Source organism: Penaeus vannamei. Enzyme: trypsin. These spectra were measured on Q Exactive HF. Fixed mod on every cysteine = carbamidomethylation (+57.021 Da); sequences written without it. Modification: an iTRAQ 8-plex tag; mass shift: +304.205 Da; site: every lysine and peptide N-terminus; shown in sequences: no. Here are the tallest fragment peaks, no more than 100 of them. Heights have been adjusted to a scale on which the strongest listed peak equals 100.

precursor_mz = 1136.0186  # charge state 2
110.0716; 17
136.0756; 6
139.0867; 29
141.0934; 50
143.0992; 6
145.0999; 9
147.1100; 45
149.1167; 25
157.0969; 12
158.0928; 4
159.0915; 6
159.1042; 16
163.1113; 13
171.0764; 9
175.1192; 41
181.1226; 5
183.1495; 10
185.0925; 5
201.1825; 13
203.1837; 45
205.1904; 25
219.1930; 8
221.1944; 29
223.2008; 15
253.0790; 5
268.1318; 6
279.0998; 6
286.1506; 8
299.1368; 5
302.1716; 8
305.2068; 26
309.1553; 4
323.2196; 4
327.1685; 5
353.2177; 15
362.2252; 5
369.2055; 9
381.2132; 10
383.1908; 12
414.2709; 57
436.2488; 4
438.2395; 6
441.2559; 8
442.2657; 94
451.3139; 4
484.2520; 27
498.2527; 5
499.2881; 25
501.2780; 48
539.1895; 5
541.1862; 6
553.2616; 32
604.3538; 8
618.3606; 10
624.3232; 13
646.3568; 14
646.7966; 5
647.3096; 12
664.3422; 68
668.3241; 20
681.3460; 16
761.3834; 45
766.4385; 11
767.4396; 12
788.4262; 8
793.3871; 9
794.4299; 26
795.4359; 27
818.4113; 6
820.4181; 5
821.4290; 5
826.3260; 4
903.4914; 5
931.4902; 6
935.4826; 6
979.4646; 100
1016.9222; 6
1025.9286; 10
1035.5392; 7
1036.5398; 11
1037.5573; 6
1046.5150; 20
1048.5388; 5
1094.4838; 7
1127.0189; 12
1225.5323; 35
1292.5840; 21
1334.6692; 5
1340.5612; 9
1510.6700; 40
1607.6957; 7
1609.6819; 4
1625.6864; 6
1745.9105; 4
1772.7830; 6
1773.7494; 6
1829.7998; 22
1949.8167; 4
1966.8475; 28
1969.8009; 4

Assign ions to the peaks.
175.1192 (y1), 501.2780 (y4), 664.3422 (y5), 793.3871 (y6), 979.4646 (y7), 1094.4838 (y8), 1225.5323 (y9), 1340.5612 (y10), 1510.6700 (y12), 1625.6864 (y13), 1772.7830 (y14), 1829.7998 (y15), 442.2657 (b1), 499.2881 (b2), 646.3568 (b3), 761.3834 (b4), 818.4113 (b5), 931.4902 (b6), 1046.5150 (b7), 1292.5840 (b9), 646.7966 (b9++), 1607.6957 (b11), 158.0928 (y1-NH3), 286.1506 (y2-NH3), 484.2520 (y4-NH3), 647.3096 (y5-NH3), 414.2709 (a1), 618.3606 (a3), 1127.0189 (p-H2O++), 309.1553 (PTQ-H2O internal), 327.1685 (PTQ internal), 110.0716 (Imm-H), 136.0756 (Imm-Y), 159.0915 (Imm-W)

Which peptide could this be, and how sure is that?
HGFDGLDMDWEYPTQR
Estimated probability: 99%